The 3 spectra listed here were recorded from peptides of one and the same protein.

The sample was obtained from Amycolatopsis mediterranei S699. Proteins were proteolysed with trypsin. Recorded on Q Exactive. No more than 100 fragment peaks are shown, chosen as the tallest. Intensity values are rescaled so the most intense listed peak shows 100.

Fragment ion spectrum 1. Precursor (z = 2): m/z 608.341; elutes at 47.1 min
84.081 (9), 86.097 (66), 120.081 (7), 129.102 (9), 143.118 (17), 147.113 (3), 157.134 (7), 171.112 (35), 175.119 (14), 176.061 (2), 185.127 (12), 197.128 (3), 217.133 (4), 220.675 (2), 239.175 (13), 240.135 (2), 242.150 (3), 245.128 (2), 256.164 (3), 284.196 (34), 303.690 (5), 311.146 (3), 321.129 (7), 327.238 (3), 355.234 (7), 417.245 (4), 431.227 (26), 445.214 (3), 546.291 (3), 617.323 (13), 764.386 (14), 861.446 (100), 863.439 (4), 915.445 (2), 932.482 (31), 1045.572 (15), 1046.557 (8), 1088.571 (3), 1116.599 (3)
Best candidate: VAIAPFAELER
ID confidence: very strong
Fragment matches: 861.45 is y7 | 86.10 is Imm-L/I | 171.11 is b2 | 284.20 is b3 | 932.48 is y8 | 431.23 is y7++ | 143.12 is a2 | 1045.57 is y9 | 764.39 is y6 | 175.12 is y1 | 617.32 is y5 | 185.13 is int AI | 157.13 is int AI-CO | 120.08 is Imm-F | 355.23 is b4 | 217.13 is int PF-CO | 417.25 is y3 | 327.24 is a4 | 256.16 is int AIA | 1116.60 is y10 | 546.29 is y4 | 245.13 is int PF

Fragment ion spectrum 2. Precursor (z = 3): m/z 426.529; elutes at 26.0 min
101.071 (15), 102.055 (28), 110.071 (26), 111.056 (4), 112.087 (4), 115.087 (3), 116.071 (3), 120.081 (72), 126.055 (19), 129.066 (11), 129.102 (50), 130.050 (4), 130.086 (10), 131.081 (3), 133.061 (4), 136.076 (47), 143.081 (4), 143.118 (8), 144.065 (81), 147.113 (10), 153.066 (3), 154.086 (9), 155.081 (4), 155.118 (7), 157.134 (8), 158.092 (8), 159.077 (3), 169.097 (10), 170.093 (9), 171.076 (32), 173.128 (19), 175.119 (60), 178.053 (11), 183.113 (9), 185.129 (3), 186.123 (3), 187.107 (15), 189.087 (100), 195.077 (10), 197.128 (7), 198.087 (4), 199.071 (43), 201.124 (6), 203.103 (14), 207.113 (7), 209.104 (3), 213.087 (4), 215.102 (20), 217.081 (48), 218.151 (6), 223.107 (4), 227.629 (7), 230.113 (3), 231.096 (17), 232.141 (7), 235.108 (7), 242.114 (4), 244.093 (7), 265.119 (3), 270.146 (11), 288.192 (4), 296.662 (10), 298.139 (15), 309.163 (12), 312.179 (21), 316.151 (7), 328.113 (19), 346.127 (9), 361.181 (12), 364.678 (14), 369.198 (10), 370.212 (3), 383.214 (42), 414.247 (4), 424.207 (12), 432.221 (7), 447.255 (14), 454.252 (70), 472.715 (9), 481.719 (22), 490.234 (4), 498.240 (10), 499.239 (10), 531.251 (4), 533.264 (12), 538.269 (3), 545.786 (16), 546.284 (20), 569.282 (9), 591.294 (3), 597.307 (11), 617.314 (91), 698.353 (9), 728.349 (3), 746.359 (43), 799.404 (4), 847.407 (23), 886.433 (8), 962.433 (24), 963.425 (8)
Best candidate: DTVDTEYAAHR
ID confidence: very strong
Fragment matches: 189.09 is a2 | 617.31 is y5 | 454.25 is y4 | 175.12 is y1 | 217.08 is b2 | 136.08 is Imm-Y | 746.36 is y6 | 199.07 is b2-H2O | 383.21 is y3 | 102.06 is Imm-E | 110.07 is Imm-H | 962.43 is y8 | 847.41 is y7 | 481.72 is y8++ | 312.18 is y2 | 215.10 is int VD | 328.11 is int DTE-H2O | 173.13 is int TV-CO | 231.10 is int TE | 298.14 is b3-H2O | 187.11 is int VD-CO | 203.10 is int TE-CO | 364.68 is y6-H2O++ | 309.16 is y5++ | 424.21 is y7++ | 183.11 is int TV-H2O | 346.13 is int DTE | 472.72 is y8-H2O++ | 158.09 is y1-NH3 | 235.11 is int YA | 316.15 is b3 | 227.63 is y4++ | 207.11 is int YA-CO | 201.12 is int TV | 112.09 is Imm-R-NH3 | 213.09 is int TE-H2O | 531.25 is y9++ | 143.08 is int AA | 115.09 is int AA-CO | 728.35 is y6-H2O | 209.10 is int AH

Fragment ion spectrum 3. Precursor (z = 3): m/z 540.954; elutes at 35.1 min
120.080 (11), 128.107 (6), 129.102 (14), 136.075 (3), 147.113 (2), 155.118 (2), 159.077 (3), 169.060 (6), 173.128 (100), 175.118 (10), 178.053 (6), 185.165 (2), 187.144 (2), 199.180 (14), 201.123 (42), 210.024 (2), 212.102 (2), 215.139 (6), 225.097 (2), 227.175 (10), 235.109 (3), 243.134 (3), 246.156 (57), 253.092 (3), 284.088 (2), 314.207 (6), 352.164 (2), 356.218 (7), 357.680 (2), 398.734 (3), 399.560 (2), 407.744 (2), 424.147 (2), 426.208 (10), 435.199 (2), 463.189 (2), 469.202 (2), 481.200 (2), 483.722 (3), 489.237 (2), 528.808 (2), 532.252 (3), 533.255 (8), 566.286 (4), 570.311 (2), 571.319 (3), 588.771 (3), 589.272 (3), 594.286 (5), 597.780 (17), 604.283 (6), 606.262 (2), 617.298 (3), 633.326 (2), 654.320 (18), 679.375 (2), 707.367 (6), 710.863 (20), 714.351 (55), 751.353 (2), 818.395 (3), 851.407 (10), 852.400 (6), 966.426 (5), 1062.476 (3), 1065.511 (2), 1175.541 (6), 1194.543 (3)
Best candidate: TVLLEVDHPQAGDAR
ID confidence: strong
Fragment matches: 173.13 is a2 | 246.16 is y2 | 714.35 is y7 | 201.12 is b2 | 710.86 is y13++ | 654.32 is y12++ | 597.78 is y11++ | 199.18 is int LL-CO | 851.41 is y8 | 175.12 is y1 | 227.18 is int LL | 426.21 is y8++ | 533.26 is y10++ | 356.22 is int LLE | 314.21 is b3 | 215.14 is int LE-CO | 966.43 is y9 | 253.09 is int DH | 1194.54 is y11 | 243.13 is int LE | 617.30 is y6 | 589.27 is y11-NH3++ | 483.72 is y9++ | 588.77 is y11-H2O++ | 357.68 is y7++ | 489.24 is y5 | 469.20 is int PQAGD | 1065.51 is y10 | 481.20 is int EVDH | 225.10 is int DH-CO

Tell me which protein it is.
DNA 3'-5' helicase (RAM_43870, A0A9R0P6W7).

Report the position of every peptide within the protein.
TVLLEVDHPQAGDAR (13-27), VAIAPFAELER (28-38), DTVDTEYAAHR (515-525).

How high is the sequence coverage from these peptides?
The peptides include 37 of the 548 residues of the protein (7%).